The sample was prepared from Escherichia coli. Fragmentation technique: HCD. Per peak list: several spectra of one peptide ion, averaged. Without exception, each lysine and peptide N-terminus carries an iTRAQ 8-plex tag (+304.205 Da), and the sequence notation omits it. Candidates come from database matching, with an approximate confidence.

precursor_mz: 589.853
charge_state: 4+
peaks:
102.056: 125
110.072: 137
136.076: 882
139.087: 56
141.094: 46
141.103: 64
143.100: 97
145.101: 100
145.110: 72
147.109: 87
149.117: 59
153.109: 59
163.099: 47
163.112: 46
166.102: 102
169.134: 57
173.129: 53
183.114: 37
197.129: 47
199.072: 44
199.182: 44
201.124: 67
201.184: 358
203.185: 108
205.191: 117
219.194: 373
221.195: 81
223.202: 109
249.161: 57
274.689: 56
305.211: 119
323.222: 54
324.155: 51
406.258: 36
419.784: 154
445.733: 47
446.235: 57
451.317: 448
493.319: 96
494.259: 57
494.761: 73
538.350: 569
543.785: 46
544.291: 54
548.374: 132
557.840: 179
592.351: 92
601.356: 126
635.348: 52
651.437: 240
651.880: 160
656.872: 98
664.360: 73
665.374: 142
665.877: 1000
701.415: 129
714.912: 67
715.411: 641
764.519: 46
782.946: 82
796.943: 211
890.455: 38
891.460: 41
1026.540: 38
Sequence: TKFESEVYILSK (confidence 99%)
Chemical formula: C88[13C]21H178N23[15N]3O30 | Share of listed intensity explained: 58% | Backbone bonds with an ion: 11 of 11
Fragment assignments:
- imm. E, 102.056
- imm. Y, 136.076
- internal-LS-CO, 173.129
- internal-LS-H2O, 183.114
- internal-LS, 201.124
- cleaved tag, 305.211
- b1, 406.258
- b2^2+, 419.784
- y1, 451.317
- b3^2+, 493.319
- y2, 538.350
- b4^2+, 557.840
- b5-H2O^2+, 592.351
- b5^2+, 601.356
- y3, 651.437
- b6-H2O^2+, 656.872
- b6^2+, 665.877
- b7^2+, 715.411
- y4, 764.519
- b8^2+, 796.943